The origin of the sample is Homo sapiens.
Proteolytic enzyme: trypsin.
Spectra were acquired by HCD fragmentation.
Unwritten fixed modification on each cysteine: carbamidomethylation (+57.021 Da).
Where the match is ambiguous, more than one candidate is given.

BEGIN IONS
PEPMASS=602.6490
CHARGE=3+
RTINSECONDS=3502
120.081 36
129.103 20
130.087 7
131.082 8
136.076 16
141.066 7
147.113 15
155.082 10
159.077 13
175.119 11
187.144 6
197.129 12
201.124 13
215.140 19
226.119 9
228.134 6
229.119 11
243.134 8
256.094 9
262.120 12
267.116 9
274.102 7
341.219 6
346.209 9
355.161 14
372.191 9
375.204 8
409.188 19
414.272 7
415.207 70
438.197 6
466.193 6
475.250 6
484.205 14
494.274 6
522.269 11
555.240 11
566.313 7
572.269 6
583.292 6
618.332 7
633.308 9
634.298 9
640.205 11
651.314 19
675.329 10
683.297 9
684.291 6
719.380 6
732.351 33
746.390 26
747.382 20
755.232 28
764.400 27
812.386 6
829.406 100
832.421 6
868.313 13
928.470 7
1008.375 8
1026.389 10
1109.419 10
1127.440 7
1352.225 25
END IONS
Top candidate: EIFFNILVPGAEEAQK isolated at M+1
Match probability: 90%
Molecular formula: C84H129N19O25
Calculated mass: 1803.9407 Da
Explained intensity: 63%
Observed mass: 1804.925 Da (M+1 peak)
Residues whose order the peaks leave open: E1-I2, F3-N5, A11-E12, A14-Q15
Fragment assignments: 120.08 (immonium F); 129.10 (y1-H2O); 130.09 (y1-NH3); 147.11 (y1); 155.08 (internal PG); 197.13 (internal VP); 215.14 (a2); 226.12 (internal PGA); 228.13 (internal NI); 243.13 (b2); 262.12 (internal FN); 341.22 (internal NIL); 346.21 (y3); 355.16 (internal PGAE); 372.19 (b3-H2O); 375.20 (internal FNI); 409.19 (internal FFN); 415.21 (y8²⁺); 475.25 (y4); 484.21 (internal PGAEE); 522.27 (internal IFFN); 555.24 (internal PGAEEA); 633.31 (b5-H2O); 651.31 (b5); 675.33 (y6); 732.35 (y7); 746.39 (b6-H2O); 764.40 (b6); 812.39 (y8-NH3); 829.41 (y8); 928.47 (y9)